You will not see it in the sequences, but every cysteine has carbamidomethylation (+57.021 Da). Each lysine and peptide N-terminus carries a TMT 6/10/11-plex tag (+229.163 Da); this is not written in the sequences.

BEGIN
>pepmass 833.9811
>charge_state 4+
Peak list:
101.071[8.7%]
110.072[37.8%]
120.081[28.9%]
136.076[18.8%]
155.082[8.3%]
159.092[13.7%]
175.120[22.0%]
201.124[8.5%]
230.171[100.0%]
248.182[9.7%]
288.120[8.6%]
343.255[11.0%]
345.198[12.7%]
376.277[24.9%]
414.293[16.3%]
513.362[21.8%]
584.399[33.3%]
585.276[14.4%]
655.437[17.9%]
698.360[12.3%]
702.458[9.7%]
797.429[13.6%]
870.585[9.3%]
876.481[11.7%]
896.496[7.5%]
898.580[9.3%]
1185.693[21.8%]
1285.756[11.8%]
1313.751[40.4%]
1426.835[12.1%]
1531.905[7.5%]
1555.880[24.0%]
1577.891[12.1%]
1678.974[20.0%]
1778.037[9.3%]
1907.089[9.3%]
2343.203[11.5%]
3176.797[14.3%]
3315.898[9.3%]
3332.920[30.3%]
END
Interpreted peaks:
y1: 376.28
y5: 876.48
y9: 1531.91
y10: 1678.97
y11: 1778.04
y12: 1907.09
b1: 345.20
b2: 702.46
b4: 898.58
b7: 1185.69
b8: 1313.75
b9: 1426.84
b10: 1555.88
a4: 870.59
a8: 1285.76
precursor: 3332.92
int. TGE: 288.12
int. KPVT: 655.44
Imm-Q: 101.07
Imm-F: 120.08
Imm-W: 159.09
whole tag: 230.17
Putative peptide: DKPVTGEQIEVFANKLGEQWK
Probability correct: 0.99
Elemental formula: C141[13C]16H250N32[15N]4O42; Theoretical neutral mass: 3331.8952 Da; Mass error: +0.0 ppm; Bonds covered: 11 of 20; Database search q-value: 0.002; Protein match: THO complex subunit 1 (THOC1, Q96FV9); Order not fixed by the main ion series: P3-V4, T5-E7, A13-L16, G17-W20

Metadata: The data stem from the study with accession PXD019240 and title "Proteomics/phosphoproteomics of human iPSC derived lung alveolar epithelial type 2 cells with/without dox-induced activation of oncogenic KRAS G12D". The sample comes from Homo sapiens. Recorded for this sample: strain: iPSC line with NKX2-1 GFP and SFTPC tdTomato reporters; material: iPSC-derived alveolar epithelial type 2 cells; genotype: doxycycline-inducible KRAS G12D in AAVS1; extract: whole proteome; tmt mix: doxycycline vs vehicle. The peptides come from proteins digested with trypsin. Spectra were acquired on Q Exactive HF-X. Peaks come from MaxQuant's processed lists, in which most multiply charged fragments are given as 1+.